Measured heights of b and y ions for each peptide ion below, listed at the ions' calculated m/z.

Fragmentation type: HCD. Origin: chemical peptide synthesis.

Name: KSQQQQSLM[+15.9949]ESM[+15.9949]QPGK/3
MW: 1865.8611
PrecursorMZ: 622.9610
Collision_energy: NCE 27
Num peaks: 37
147.113 70 y1
204.134 130 y2
216.134 40 b2
300.659 80 b5 2+
301.187 869 y3
332.160 30 y6 2+
344.193 90 b3
364.688 120 b6 2+
396.681 20 y7 2+
408.204 410 b7 2+
429.246 80 y4
464.746 50 b8 2+
470.199 400 y8 2+
472.251 110 b4
526.741 220 y9 2+
538.264 160 b9 2+
570.257 60 y10 2+
576.281 150 y5
600.310 210 b5
602.785 50 b10 2+
634.286 60 y11 2+
646.301 40 b11 2+
663.313 509 y6
698.316 40 y12 2+
719.819 60 b12 2+
728.369 320 b6
762.345 20 y13 2+
783.848 60 b13 2+
792.356 819 y7
815.401 500 b7
928.485 390 b8
939.391 999 y8
1052.475 140 y9
1075.520 80 b9
1139.507 100 y10
1204.563 40 b10
1291.595 20 b11

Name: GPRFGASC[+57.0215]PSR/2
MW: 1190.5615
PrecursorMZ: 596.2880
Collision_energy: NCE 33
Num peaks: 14
155.081 110 b2
175.119 949 y1
311.183 340 b3
359.204 300 y3
417.190 140 b8 2+
519.251 350 y9 2+
567.777 330 y10 2+
606.266 150 y5
673.342 120 b7
677.304 140 y6
734.325 609 y7
833.372 749 b8
881.393 999 y8
1017.457 270 b10

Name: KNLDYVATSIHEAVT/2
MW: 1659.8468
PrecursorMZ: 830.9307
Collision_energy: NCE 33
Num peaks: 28
110.071 999 H immonium
120.066 40 y1
219.134 60 y2
243.145 210 b2
356.229 200 b3
402.716 20 b7 2+
419.214 20 y4
453.240 70 b8 2+
471.256 310 b4
556.273 320 y5
621.828 549 b11 2+
634.320 130 b5
669.357 40 y6
686.349 839 b12 2+
721.867 609 b13 2+
733.388 150 b6
756.389 40 y7
771.402 100 b14 2+
804.425 60 b7
857.436 40 y8
905.473 40 b8
928.473 70 y9
992.505 90 b9
1027.542 30 y10
1105.589 160 b10
1190.605 30 y11
1242.648 20 b11
1305.632 10 y12

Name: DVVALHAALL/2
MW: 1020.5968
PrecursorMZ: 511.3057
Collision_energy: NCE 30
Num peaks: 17
132.102 559 y1
215.103 999 b2
245.186 250 y2
314.171 200 b3
353.698 30 b7 2+
385.208 70 b4
389.216 40 b8 2+
404.258 60 y8 2+
498.292 70 b5
524.319 160 y5
635.351 120 b6
637.403 120 y6
706.388 280 b7
708.440 350 y7
777.425 749 b8
807.509 649 y8
890.509 290 b9

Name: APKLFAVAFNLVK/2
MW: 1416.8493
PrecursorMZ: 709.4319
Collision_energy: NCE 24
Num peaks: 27
147.113 120 y1
169.097 150 b2
246.181 70 y2
297.192 390 b3
359.265 30 y3
410.276 629 b4
473.308 70 y4
530.303 50 b10 2+
557.345 360 b5
586.845 70 b11 2+
620.377 150 y5
625.387 999 y11 2+
628.382 250 b6
636.379 20 b12 2+
673.913 400 y12 2+
691.414 330 y6
727.450 250 b7
790.482 300 y7
798.487 80 b8
861.519 470 y8
945.556 40 b9
1008.588 969 y9
1059.599 70 b10
1121.672 539 y10
1172.683 90 b11
1249.767 170 y11
1271.751 110 b12

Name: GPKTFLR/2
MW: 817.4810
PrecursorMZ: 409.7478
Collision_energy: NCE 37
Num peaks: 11
155.081 220 b2
175.119 470 y1
283.176 40 b3
288.203 70 y2
332.711 20 y5 2+
381.237 50 y6 2+
384.224 20 b4
435.271 240 y3
531.293 20 b5
536.319 999 y4
664.414 629 y5

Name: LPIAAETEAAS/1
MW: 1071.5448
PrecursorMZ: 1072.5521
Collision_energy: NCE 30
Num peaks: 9
211.144 884 b2
324.228 510 b3
395.265 853 b4
466.302 770 b5
595.345 999 b6
696.393 354 b7
825.435 385 b8
896.472 562 b9
967.509 208 b10

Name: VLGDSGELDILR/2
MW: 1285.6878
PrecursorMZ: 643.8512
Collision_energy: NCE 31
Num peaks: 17
175.119 80 y1
213.160 410 b2
270.181 60 b3
288.203 60 y2
385.208 40 b4
401.287 170 y3
451.751 10 y8 2+
472.240 10 b5
516.314 100 y4
594.317 70 y11 2+
629.398 160 y5
758.441 50 y6
815.462 190 y7
902.494 290 y8
1017.521 120 y9
1074.543 999 y10
1187.627 80 y11

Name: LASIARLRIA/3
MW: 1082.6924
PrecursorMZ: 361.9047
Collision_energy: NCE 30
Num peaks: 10
185.128 30 b2
203.139 20 y2
350.235 20 y6 2+
359.240 10 y3
385.245 20 b4
406.777 20 y7 2+
441.288 20 b8 2+
450.293 689 y8 2+
472.324 20 y4
485.811 999 y9 2+

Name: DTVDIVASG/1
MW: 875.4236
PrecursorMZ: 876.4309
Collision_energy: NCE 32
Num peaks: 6
163.071 20 y2
217.082 290 b2
316.150 230 b3
431.177 999 b4
544.261 360 b5
643.330 70 b6

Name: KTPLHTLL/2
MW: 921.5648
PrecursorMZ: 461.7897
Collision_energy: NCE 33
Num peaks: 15
132.102 167 y1
230.150 375 b2
245.186 291 y2
289.176 458 b5 2+
339.700 583 b6 2+
347.218 167 y6 2+
396.242 83 b7 2+
440.287 125 b4
483.293 708 y4
577.346 250 b5
596.377 83 y5
678.393 167 b6
693.429 999 y6
791.477 42 b7
794.477 291 y7

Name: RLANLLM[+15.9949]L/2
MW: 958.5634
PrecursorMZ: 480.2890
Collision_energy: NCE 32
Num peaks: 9
132.102 80 y1
279.137 320 y2
284.682 50 b5 2+
341.230 60 b3
392.221 20 y3
455.272 340 b4
568.357 999 b5
681.441 819 b6
828.476 120 b7